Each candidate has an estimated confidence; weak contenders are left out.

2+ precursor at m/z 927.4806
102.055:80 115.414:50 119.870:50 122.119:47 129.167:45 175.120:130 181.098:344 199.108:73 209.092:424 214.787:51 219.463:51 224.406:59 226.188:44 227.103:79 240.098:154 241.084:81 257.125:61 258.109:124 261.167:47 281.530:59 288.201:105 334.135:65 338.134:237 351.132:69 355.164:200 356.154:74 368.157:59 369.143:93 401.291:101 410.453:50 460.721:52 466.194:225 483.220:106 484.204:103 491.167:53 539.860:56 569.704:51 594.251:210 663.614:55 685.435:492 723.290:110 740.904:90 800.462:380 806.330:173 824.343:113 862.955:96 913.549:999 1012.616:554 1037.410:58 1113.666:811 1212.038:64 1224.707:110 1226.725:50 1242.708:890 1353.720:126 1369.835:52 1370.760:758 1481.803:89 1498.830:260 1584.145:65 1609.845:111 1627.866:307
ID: [+42.0106]-SPEQQETVLDGNLIIR (0.99)
Modifications: acetylation on the N-terminus | Calculated monoisotopic mass: 1852.9531 Da | Bond coverage: 13 of 15 | From protein: Inter-alpha-trypsin inhibitor heavy chain H4 (ITIH4, Q14624) | Position in protein: 225-240 | Protein's organism: Homo sapiens | Order not shown by the fragments: G11-L13
Marked peaks: 102.055 [a(1)], 175.120 [y(1)], 199.108 [a(2)], 209.092 [b(2)-18], 227.103 [b(2)], 240.098 [internal EQ-18], 257.125 [internal QQ], 258.109 [internal EQ], 288.201 [y(2)], 338.134 [b(3)-18], 355.164 [internal PEQ], 401.291 [y(3)], 466.194 [b(4)-18], 483.220 [internal PEQQ], 484.204 [b(4)], 594.251 [b(5)-18], 685.435 [y(6)], 723.290 [b(6)-18], 740.904 [y(13)-18^2+], 800.462 [y(7)], 824.343 [b(7)-18], 862.955 [y(15)^2+], 913.549 [y(8)], 1012.616 [y(9)], 1113.666 [y(10)], 1224.707 [y(11)-18], 1242.708 [y(11)], 1370.760 [y(12)], 1481.803 [y(13)-17], 1498.830 [y(13)], 1609.845 [y(14)-18], 1627.866 [y(14)]

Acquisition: Sample origin: Homo sapiens. The sample was digested using trypsin. Peptides were fragmented with HCD.